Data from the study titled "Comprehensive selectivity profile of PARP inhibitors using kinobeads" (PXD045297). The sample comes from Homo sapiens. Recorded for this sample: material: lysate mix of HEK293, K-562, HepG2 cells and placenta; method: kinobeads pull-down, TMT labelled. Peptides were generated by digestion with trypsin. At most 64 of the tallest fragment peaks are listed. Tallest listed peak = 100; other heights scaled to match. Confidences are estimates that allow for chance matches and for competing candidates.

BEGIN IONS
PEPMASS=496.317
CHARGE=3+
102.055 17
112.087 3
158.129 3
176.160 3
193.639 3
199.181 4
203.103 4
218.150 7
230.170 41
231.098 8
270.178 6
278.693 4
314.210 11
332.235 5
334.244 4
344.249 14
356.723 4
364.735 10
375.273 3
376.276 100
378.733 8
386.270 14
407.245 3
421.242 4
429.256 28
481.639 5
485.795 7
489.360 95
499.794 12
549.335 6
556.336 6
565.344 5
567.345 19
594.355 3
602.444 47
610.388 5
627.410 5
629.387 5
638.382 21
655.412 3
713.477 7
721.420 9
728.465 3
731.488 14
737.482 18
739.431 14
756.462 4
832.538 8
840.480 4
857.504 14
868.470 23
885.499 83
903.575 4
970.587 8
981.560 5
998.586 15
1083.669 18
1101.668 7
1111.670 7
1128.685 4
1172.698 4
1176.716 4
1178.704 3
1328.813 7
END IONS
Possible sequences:
1. [TMT6plex]-RPTATELLK[TMT6plex], 99%
Modifications: a TMT 6/10/11-plex tag on the N-terminus and a TMT 6/10/11-plex tag on K9
Formula: C61[13C]8H121N15[15N]2O18
Calculated mass: 1485.9285 Da
Protein match: eIF-2-alpha kinase GCN2 (EIF2AK4, Q9P2K8)
Protein positions: 989-997
Organism: Homo sapiens
Measured neutral mass: 1485.929 Da
Explained peaks: 102.055: immonium E, 112.087: immonium R-NH3, 193.639: b1++, 203.103: int TE-CO, 230.170: cleaved tag, 231.098: int TE, 376.276: y1, 378.733: b5++, 386.270: b1, 489.360: y2, 499.794: b7++, 556.336: b8++, 567.345: b3-NH3, 602.444: y3, 627.410: a4, 638.382: b4-NH3, 655.412: b4, 713.477: y4-H2O, 728.465: a5, 731.488: y4, 739.431: b5-NH3, 756.462: b5, 832.538: y5, 857.504: a6, 868.470: b6-NH3, 885.499: b6, 903.575: y6, 970.587: a7, 981.560: b7-NH3, 998.586: b7, 1083.669: y8-H2O, 1101.668: y8, 1111.670: b8